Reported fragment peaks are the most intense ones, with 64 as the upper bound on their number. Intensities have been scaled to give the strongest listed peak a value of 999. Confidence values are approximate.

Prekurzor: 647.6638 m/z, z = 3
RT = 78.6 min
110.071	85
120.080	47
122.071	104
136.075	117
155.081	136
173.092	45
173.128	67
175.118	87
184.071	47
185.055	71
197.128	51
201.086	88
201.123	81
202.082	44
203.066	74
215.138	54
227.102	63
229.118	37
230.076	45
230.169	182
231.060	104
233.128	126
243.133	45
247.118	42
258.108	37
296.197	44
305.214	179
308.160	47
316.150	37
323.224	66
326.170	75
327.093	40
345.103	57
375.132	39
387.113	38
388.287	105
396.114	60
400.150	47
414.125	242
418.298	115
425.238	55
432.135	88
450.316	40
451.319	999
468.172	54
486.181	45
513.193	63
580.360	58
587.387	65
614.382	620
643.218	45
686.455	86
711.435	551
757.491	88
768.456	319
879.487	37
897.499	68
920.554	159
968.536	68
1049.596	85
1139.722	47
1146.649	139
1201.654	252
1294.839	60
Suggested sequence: DDNSVELTVAEGPYK(+304.21)
How sure: 99%
Elemental formula: C78[13C]7H134N18[15N]2O31 | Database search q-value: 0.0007 | Source protein: Neutral alpha-glucosidase AB (Ganab, Q8BHN3) | Protein's organism: Mus musculus | Measured neutral mass: 1939.970 Da | Residues whose order the peaks leave open: V5-V9
Annotation:
* 451.319 = y1+
* 614.382 = y2+
* 711.435 = y3+
* 768.456 = y4+
* 414.125 = b4-H2O+
* 305.214 = whole tag
* 155.081 = int. GP
* 136.075 = imm Y
* 231.060 = b2+
* 432.135 = b4+
* 201.086 = int. AE
* 1049.596 = y7-H2O+
* 201.123 = int. TV
* 203.066 = a2+
* 897.499 = y5+
* 968.536 = y6+
* 173.128 = int. TV-CO
* 513.193 = b5-H2O+
* 345.103 = b3+
* 215.138 = int. LT
* 197.128 = int. LT-H2O
* 184.071 = int. NS-H2O
* 230.076 = int. DN
* 643.218 = b6-NH3+
* 243.133 = int. EL
* 173.092 = int. AE-CO
* 202.082 = int. NS
* 327.093 = b3-H2O+
* 316.150 = int. SVE
* 229.118 = int. VE
* 258.108 = int. AEG
* 879.487 = y5-H2O+

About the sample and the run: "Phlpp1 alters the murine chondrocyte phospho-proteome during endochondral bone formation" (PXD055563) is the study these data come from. Sample from Mus musculus. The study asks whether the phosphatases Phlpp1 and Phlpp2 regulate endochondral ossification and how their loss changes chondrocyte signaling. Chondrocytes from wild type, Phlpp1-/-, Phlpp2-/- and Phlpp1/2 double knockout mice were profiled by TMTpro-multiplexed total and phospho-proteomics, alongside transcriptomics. Experimental condition: material: chondrocytes; extract: total protein (unenriched); fraction: 10. Proteolytic enzyme: trypsin. The instrument in this experiment was Orbitrap Fusion Lumos.